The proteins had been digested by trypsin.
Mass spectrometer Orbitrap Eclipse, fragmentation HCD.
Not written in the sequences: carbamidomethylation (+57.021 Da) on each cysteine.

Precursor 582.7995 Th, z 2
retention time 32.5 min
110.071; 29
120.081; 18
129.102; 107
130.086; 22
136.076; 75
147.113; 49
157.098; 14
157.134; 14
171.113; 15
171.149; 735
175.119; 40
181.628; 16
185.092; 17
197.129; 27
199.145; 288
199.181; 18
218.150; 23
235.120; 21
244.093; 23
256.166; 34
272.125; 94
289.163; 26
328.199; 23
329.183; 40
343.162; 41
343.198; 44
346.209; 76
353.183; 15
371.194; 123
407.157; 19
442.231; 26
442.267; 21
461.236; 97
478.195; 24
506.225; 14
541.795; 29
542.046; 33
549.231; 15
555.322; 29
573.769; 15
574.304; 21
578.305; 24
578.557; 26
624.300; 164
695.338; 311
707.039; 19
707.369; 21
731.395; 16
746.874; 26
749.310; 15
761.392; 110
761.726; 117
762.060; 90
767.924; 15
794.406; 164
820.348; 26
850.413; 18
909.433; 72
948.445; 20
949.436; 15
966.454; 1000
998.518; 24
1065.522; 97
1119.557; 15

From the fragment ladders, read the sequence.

Given a precursor m/z of 582.7995 and a charge of 2+, the neutral mass equals 1163.584 Da.

y series read C-terminus first; origin at water plus a proton (19.018):
y1 147.113: +128.095 = K
y2 218.150: +71.037 = A
y3 346.209: +128.059 = Q
y4 461.236: +115.027 = D
y5 624.300: +163.064 = Y
y6 695.338: +71.038 = A
y7 794.406: +99.068 = V
y8 909.433: +115.027 = D
y9 966.454: +57.021 = G
y10 1065.522: +99.068 = V
Step from the last y ion to MH+: 99.07 = V

b ladder (N-terminus first), start = proton (1.007):
b2 199.145: +198.138 = a mass that would fit V + V
b3 256.166: +57.021 = G
b4 371.194: +115.028 = D

The assignment is VVGDVAYDQAK, and calculation gives its mass as 1163.582 Da.

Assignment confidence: 99%
Peaks accounted for:
147.113,y1 +K
218.150,y2 +A
346.209,y3 +Q
461.236,y4 +D
624.300,y5 +Y
695.338,y6 +A
794.406,y7 +V
909.433,y8 +D
966.454,y9 +G
1065.522,y10 +V
199.145,b2 +VV
256.166,b3 +G
371.194,b4 +D
129.102,y1-H2O
130.086,y1-NH3
328.199,y3-H2O
329.183,y3-NH3
948.445,y9-H2O
949.436,y9-NH3
353.183,b4-H2O
171.149,a2
343.198,a4
157.098,internal VG
171.113,internal VA
244.093,internal DQ
272.125,internal VGD
343.162,internal GDVA
407.157,internal YDQ
478.195,internal AYDQ
136.076,Y immonium